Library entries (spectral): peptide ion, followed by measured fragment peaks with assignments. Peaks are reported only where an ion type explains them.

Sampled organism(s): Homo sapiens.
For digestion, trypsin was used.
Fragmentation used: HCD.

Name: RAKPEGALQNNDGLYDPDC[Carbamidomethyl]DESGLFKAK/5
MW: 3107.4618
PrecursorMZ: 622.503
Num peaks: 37
101.0713 9 immonium Q
102.0551 19 immonium E
120.0808 29 immonium F
129.1021 18 y1-H2O+
130.0858 6 y1-NH3+
136.0754 71 immonium Y
147.1131 7 y1+
157.1326 8 internal AL-CO
185.1280 10 internal AL
201.1243 9 y2-NH3+
213.0852 7 internal DP
218.1501 8 y2+
242.1495 3 internal LQ
251.1014 10 internal YD-CO
279.0974 15 internal YD
355.7012 7 b7++
412.2430 30 b8++
432.2198 7 b12+++
456.2134 5 y12+++
467.7577 3 b9-NH3++
476.2715 20 b9++
524.7759 6 b10-NH3++
533.2977 8 b10++
638.8187 5 b12-H2O++
647.8264 7 b12++
667.8281 20 b13-NH3++
676.3378 25 b13++
683.8173 100 y12++
724.3760 9 b14-NH3++
732.8680 6 b14++
741.3334 25 y13++
750.4452 5 y7+
822.8649 36 y14++
907.9130 17 y16++
965.4219 6 y17++
1154.5349 6 y10+
1366.6400 9 y12+
Est. probability: 0.99

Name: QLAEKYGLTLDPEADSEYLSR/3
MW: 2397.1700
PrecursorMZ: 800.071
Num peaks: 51
101.0712 23 a1+
102.0550 25 immonium E
136.0755 79 immonium Y
143.1172 13 internal GL-CO
171.1125 9 internal GL
173.1282 15 internal LS-CO
175.1193 18 y1+
185.0921 7 internal DP-CO
185.1283 10 internal LA
187.1436 13 internal LT-CO
197.1280 22 internal LT-H2O
199.1079 20 internal PE-CO
201.0868 12 internal AE
201.1233 14 internal LS
213.0866 9 internal DP
214.1542 34 a2+
215.1398 13 internal LT
224.1396 9 b2-H2O+
227.1025 39 internal PE
229.1181 7 internal LD
242.1491 21 b2+
262.1503 14 y2+
277.1542 32 b5-NH3++
298.1398 10 internal PEA
330.1634 10 internal TLD
342.1277 10 internal DPE
413.1646 14 internal DPEA
538.3000 12 y4+
574.7687 10 y10-H2O++
575.2632 9 y10-NH3++
583.7689 100 y10++
607.8233 46 b11-H2O++
641.2805 12 y11++
667.3420 11 y5+
754.3713 25 y6+
794.0637 14 p-H2O+++
794.3972 24 p-NH3+++
796.3788 8 y14-NH3++
813.9023 10 b15-H2O++
869.3981 38 y7+
886.4739 10 b8-NH3+
940.4351 54 y8+
987.5115 8 b9-NH3+
1069.4834 20 y9+
1079.0133 8 y19++
1079.5187 12 y19++ isotope
1166.5322 89 y10+
1215.6399 26 b11-NH3+
1232.6536 15 b11+
1281.5529 23 y11+
1394.6372 7 y12+
Est. probability: 0.99

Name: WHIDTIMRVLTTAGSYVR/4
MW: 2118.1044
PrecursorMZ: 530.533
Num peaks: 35
110.0710 12 immonium H
136.0752 19 immonium Y
159.0916 17 immonium W
173.0920 3 internal TA
175.1188 24 y1+
185.1638 7 internal VL-CO
201.1228 46 internal ID-CO
213.1594 3 internal VL
215.1391 3 internal TI
229.1172 13 internal ID
257.1595 4 y2-NH3+
274.1864 22 y2+
282.1495 8 y5-H2O++
296.1500 3 a2+
324.1448 60 b2+
437.2496 40 y3+
524.2807 28 y4+
527.2694 6 b8++
563.2946 16 y5-H2O+
568.2947 3 b9-NH3++
576.8006 25 b9++
581.3029 100 y5+
633.3420 18 b10++
634.3364 12 y6-H2O+
652.3405 31 y6+
653.3050 13 b5+
674.8620 21 b11-H2O++
675.3626 28 b11-NH3++
677.3729 3 y12++
683.8636 11 b11++
684.3687 14 b11++ isotope
725.3860 13 b12-H2O++
725.8879 20 b12-H2O++ isotope
734.3960 4 b12++
753.3959 7 y7+
Est. probability: 0.99

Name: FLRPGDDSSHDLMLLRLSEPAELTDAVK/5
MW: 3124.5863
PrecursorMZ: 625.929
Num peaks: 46
102.0552 38 immonium E
104.0530 8 immonium M
110.0715 10 immonium H
120.0808 100 immonium F
129.1022 12 y1-H2O+
130.0862 7 y1-NH3+
141.1019 3 internal PA-CO
147.1125 15 y1+
169.0969 5 internal PA
187.1437 3 internal LT-CO
197.1283 4 internal LT-H2O
201.1232 4 internal LS
215.1388 6 internal LT
217.0815 6 internal SE
227.1015 4 internal EP
233.1647 9 a2+
246.1812 7 y2+
288.1172 6 internal TDA
298.1393 10 internal EPA
317.2183 9 y3+
323.6922 5 y6++
401.1977 3 b7++
409.8494 4 b11+++
417.2571 8 b3+
432.2455 11 y4+
472.2593 7 y9++
533.2930 35 y5+
556.7572 4 b10++
614.2719 18 b11++
646.3760 25 y6+
670.8141 12 b12++
685.3531 6 b18+++
686.3590 9 b6+
728.3677 65 b19+++
736.3330 6 b13++
757.4103 7 y7-H2O+
760.7205 10 b20+++
761.0530 16 b20+++ isotope
775.4165 27 y7+
784.3983 18 b21+++
801.3873 5 b7+
827.4128 10 b22+++
846.4551 5 y8+
893.4853 6 y16++
1007.5344 3 y18++
1092.0472 9 b19++
Est. probability: 0.99